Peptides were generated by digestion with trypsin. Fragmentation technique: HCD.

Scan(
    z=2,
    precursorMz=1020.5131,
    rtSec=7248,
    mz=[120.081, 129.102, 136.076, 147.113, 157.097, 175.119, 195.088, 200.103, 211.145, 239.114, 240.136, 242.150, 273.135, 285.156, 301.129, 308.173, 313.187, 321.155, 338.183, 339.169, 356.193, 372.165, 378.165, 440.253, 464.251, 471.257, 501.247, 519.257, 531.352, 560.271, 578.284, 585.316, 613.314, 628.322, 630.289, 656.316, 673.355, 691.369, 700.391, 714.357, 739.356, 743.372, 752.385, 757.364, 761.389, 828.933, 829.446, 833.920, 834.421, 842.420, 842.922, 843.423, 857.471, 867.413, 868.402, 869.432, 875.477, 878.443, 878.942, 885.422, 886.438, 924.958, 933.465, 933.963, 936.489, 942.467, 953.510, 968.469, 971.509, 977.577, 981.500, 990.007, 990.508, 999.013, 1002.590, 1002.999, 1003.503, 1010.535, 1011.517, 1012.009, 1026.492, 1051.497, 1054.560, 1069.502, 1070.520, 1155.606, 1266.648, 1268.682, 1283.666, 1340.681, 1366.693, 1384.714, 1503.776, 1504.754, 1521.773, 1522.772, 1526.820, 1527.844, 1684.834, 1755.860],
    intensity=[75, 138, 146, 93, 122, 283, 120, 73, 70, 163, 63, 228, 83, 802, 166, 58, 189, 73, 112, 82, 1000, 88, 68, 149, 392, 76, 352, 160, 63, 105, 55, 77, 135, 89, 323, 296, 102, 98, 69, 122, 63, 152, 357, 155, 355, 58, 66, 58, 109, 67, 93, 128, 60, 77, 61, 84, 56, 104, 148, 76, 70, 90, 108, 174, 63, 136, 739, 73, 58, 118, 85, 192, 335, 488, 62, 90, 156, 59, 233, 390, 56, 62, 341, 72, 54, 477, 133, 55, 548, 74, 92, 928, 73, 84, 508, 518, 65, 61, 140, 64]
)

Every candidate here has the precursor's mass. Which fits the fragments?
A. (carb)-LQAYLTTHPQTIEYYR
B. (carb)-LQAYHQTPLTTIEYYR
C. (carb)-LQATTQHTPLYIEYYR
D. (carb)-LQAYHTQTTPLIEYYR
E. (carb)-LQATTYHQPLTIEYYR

D
Totals of matched b and y ions: 19 for A, 21 for B, 14 for C, 25 for D and 15 for E.

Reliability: 0.99
Fragment assignments:
175.119,y1
338.183,y2
501.247,y3
630.289,y4
743.372,y5
953.510,y7
1054.560,y8
1155.606,y9
1283.666,y10
1384.714,y11
1521.773,y12
761.389,y12 2+
1684.834,y13
842.922,y13 2+
1755.860,y14
878.443,y14 2+
942.467,y15 2+
157.097,b1
285.156,b2
356.193,b3
519.257,b4
656.316,b5
757.364,b6
885.422,b7
933.465,b15 2+
321.155,y2-NH3
936.489,y7-NH3
1266.648,y10-NH3
1366.693,y11-H2O
1504.754,y12-NH3
752.385,y12-H2O 2+
833.920,y13-H2O 2+
869.432,y14-H2O 2+
933.963,y15-NH3 2+
339.169,b3-NH3
739.356,b6-H2O
867.413,b7-H2O
868.402,b7-NH3
968.469,b8-H2O
1069.502,b9-H2O
129.102,a1
628.322,a5
1011.517,precursor-H2O 2+
1012.009,precursor-NH3 2+
200.103,internal QA
211.145,internal PL
239.114,internal HT
273.135,internal YH-CO
301.129,internal YH
372.165,internal AYH
136.076,immonium Y
834.421,y13-H2O 2+ 13C
843.423,y13 2+ 13C
878.942,y14 2+ 13C
1522.772,y12 13C